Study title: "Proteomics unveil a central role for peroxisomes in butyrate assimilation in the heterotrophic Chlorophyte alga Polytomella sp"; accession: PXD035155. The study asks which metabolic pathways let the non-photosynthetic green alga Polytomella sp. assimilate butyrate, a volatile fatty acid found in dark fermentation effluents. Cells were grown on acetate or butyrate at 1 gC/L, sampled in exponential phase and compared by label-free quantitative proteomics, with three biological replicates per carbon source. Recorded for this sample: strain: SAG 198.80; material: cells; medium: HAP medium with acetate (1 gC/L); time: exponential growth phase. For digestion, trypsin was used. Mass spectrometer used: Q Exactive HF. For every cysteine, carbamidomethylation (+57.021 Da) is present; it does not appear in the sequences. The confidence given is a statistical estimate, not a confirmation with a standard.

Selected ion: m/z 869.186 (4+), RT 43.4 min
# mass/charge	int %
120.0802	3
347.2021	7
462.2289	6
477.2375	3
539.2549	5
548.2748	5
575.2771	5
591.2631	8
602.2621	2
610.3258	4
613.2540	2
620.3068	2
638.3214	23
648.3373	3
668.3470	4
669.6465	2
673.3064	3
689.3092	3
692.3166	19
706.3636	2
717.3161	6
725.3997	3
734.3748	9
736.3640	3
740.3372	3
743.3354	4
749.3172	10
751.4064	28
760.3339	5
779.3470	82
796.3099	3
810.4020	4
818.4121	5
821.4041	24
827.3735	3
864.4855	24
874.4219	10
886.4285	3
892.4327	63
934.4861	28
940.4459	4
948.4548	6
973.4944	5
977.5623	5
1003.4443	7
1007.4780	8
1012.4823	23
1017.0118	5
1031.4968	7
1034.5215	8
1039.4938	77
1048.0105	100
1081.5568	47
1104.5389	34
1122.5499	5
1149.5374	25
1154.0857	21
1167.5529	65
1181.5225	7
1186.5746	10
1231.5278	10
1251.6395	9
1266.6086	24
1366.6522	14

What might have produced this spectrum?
{"LSHSNVIILDNESGRPSGM[+15.9949]ALVQFLSTEDATR": "very strong"}

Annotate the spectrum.
120.0802	imm F
347.2021	y3
462.2289	y4
539.2549	b5
575.2771	y10-H2O^2
591.2631	y5
610.3258	a6
620.3068	b6-H2O
638.3214	b6
668.3470	b12^2
692.3166	y6
734.3748	b7-NH3
751.4064	b7
779.3470	y7
818.4121	b15^2
864.4855	b8
874.4219	y8-H2O
892.4327	y8
977.5623	b9
1012.4823	b19^2
1039.4938	y9
1048.0105	b20^2
1104.5389	b21^2
1149.5374	y10-H2O
1154.0857	b22^2
1167.5529	y10
1266.6086	y11

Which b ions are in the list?
b5, b6, b7, b8, b9, b12, b15, b19, b20, b21 and b22.